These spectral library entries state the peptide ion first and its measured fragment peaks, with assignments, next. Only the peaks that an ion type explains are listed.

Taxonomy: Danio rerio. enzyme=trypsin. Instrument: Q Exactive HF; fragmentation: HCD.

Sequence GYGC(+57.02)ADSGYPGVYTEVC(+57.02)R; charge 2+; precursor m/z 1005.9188
136.076 17 (immonium Y)
175.119 7 (y1)
335.150 6 (y2)
404.124 5 (internal GC(+57.02)AD)
434.217 5 (y3)
664.308 4 (y5)
810.349 9 (y6-NH3)
827.382 15 (y6)
913.315 6 (b9-H2O)
926.422 5 (y7)
931.318 5 (b9)
1080.518 100 (y9)
1243.576 9 (y10)
1300.615 15 (y11)
1387.625 15 (y12)
1502.646 14 (y13)
1573.693 8 (y14)
Probability: 0.99

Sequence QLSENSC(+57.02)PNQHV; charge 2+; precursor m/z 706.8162
110.072 26 (immonium H)
214.155 90 (a2)
224.139 16 (b2-H2O)
242.151 34 (b2)
255.147 37 (y2)
311.172 19 (b3-H2O)
312.159 24 (b3-NH3)
329.184 19 (b3)
331.127 19 (internal SEN)
340.166 15 (internal PNQ)
477.223 19 (internal PNQH)
577.274 18 (y5-NH3)
594.303 100 (y5)
697.814 60 (precursor-H2O 2+)
841.361 31 (y7)
955.412 30 (y8)
1171.487 65 (y10)
Probability: 0.99